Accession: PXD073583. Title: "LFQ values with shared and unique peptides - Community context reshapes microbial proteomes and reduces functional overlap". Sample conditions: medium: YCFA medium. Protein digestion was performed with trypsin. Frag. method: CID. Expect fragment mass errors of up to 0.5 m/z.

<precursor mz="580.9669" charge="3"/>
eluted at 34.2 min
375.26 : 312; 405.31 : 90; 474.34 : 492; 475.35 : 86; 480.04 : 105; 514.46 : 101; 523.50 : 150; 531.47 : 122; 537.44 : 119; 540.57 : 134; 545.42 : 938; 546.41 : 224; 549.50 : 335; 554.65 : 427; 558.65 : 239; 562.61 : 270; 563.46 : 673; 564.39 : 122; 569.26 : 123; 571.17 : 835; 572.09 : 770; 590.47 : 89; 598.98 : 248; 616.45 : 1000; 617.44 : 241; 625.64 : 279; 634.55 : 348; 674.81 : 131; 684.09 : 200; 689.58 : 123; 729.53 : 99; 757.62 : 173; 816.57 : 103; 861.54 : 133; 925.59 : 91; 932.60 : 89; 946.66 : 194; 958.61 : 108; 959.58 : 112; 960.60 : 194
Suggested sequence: VKNGPNEGESLAAVAER
P(correct): 90%
Could also be: -
Theoretical neutral mass: 1739.8802 Da | Share of listed intensity explained: 52% | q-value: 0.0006 | Protein: Phosphoglycerate kinase (pgk, A0A1M6EF15) | Residues: 65-81 | Species: Butyrivibrio fibrisolvens | Residues the ladder does not order: V1-K2, N3-E9, A15-R17
Identified fragments:
- 375.26: y3
- 474.34: y4
- 475.35: y4 13C
- 545.42: y5
- 546.41: y5 13C
- 563.46: b11++
- 598.98: b12++
- 616.45: y6
- 617.44: y6 13C
- 625.64: b13-H2O++
- 634.55: b13++
- 684.09: b14++
- 729.53: y7
- 757.62: y15++
- 816.57: y8
- 925.59: b9